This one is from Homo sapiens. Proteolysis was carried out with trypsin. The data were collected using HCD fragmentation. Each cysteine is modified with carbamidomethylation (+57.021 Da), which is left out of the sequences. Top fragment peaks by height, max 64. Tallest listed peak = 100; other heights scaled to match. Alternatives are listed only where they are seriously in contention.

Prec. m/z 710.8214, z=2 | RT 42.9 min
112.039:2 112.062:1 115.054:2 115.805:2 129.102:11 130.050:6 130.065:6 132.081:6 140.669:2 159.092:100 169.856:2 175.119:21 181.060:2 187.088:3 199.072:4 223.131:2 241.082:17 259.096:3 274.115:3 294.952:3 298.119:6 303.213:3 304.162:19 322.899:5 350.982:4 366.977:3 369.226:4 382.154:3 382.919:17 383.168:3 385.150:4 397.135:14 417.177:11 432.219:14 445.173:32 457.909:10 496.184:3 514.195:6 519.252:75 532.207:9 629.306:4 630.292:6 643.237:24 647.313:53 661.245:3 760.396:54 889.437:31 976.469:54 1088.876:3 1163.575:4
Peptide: [+42.0106]-SEWSELQSQER
Estimated confidence: 99%
Modifications: acetylation on the N-terminus
Calculated monoisotopic mass: 1419.6266 Da
Precursor mass error: +1.1 ppm
Share of listed intensity explained: 80%
Cleavages seen: 10 of 10
Source protein: Tyrosine-protein phosphatase non-receptor type 12 (PTPN12, Q05209)
Protein positions: 697-707
Species: Homo sapiens
Explained peaks:
112.039 2 n/a
112.062 1 n/a
115.054 2 n/a
115.805 2 n/a
129.102 11 n/a
130.050 6 b1
130.065 6 n/a
132.081 6 n/a
140.669 2 n/a
159.092 100 W immonium
169.856 2 n/a
175.119 21 y1
181.060 2 n/a
187.088 3 n/a
199.072 4 n/a
223.131 2 n/a
241.082 17 b2-H2O
259.096 3 b2
274.115 3 n/a
294.952 3 n/a
298.119 6 n/a
303.213 3 n/a
304.162 19 y2
322.899 5 n/a
350.982 4 n/a
366.977 3 n/a
369.226 4 n/a
382.154 3 n/a
382.919 17 n/a
383.168 3 n/a
385.150 4 n/a
397.135 14 n/a
417.177 11 a3
432.219 14 y3
445.173 32 b3
457.909 10 n/a
496.184 3 n/a
514.195 6 b4-H2O
519.252 75 y4
532.207 9 b4
629.306 4 y5-H2O
630.292 6 y5-NH3
643.237 24 b5-H2O
647.313 53 y5
661.245 3 b5
760.396 54 y6
889.437 31 y7
976.469 54 y8
1088.876 3 n/a
1163.575 4 n/a